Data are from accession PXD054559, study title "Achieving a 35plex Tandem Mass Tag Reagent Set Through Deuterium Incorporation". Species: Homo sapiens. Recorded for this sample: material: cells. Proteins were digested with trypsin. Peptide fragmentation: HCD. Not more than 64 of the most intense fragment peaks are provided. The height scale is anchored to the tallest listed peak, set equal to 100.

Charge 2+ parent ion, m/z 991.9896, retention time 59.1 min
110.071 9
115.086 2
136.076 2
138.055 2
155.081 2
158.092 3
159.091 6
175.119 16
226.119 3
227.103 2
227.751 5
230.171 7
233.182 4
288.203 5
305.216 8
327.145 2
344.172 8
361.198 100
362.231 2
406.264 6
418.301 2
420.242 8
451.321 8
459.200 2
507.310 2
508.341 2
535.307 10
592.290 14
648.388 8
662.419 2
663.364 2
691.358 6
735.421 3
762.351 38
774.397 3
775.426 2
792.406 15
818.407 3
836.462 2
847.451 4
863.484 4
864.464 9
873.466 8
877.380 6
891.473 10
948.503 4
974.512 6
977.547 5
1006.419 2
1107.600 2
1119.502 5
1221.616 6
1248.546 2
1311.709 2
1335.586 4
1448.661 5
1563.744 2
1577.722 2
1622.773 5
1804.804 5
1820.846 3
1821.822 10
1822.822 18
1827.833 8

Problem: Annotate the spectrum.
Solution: 158.092 (y1-NH3); 159.091 (immonium W); 175.119 (y1); 305.216 (tag ion); 344.172 (y2-NH3); 361.198 (y2); 406.264 (b1); 459.200 (y3-NH3); 507.310 (a2); 535.307 (b2); 648.388 (b3); 735.421 (b4); 762.351 (y7); 836.462 (a5); 864.464 (b5); 877.380 (y8); 977.547 (b6); 1006.419 (y9); 1119.502 (y10); 1221.616 (b8); 1248.546 (y11); 1335.586 (y12); 1448.661 (y13); 1577.722 (y14); 1622.773 (b13)

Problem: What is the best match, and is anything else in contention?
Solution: [+304.2071]-TELSELEDGSAADWR, firm

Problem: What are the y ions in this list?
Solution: y1, y2, y7, y8, y9, y10, y11, y12, y13 and y14.

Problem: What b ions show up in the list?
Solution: b1, b2, b3, b4, b5, b6, b8 and b13.